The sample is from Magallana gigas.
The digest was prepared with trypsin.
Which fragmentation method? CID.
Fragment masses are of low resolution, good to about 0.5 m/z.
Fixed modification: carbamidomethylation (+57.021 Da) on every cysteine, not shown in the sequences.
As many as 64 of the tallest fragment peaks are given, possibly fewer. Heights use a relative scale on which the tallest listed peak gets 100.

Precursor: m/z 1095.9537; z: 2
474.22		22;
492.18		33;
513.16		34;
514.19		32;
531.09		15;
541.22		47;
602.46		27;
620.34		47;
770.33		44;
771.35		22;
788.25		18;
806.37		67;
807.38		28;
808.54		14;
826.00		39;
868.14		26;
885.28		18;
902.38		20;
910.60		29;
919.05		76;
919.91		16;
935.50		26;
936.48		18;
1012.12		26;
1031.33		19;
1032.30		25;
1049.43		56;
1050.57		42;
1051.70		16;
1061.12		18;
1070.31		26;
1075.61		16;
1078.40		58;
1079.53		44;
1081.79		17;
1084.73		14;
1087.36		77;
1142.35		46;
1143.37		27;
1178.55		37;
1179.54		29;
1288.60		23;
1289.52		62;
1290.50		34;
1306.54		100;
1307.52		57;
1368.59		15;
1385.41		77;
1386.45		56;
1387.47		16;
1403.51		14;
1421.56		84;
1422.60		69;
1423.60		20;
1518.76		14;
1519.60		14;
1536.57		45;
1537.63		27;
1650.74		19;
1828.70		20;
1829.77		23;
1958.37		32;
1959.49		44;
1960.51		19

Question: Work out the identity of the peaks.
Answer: 474.22: y4-H2O, 492.18: y4, 513.16: a4, 541.22: b4, 620.34: y5, 770.33: b6, 771.35: b6 isotope, 806.37: y6, 807.38: y6 isotope, 826.00: y13 2+, 868.14: b7-NH3, 885.28: b7, 919.05: y14 2+, 935.50: y7, 936.48: y7 isotope, 1012.12: y15 2+, 1049.43: y8, 1050.57: y8 isotope, 1087.36: precursor-H2O 2+, 1142.35: b9, 1143.37: b9 isotope, 1178.55: y9, 1179.54: y9 isotope, 1288.60: y10-H2O, 1306.54: y10, 1307.52: y10 isotope, 1385.41: b11, 1386.45: b11 isotope, 1403.51: y11-H2O, 1421.56: y11, 1422.60: y11 isotope, 1536.57: y12, 1537.63: y12 isotope, 1650.74: y13, 1828.70: b14, 1829.77: b14 isotope

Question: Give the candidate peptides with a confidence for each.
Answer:
* (-17.03)-QGWWNDDQENEWKEESK 0.99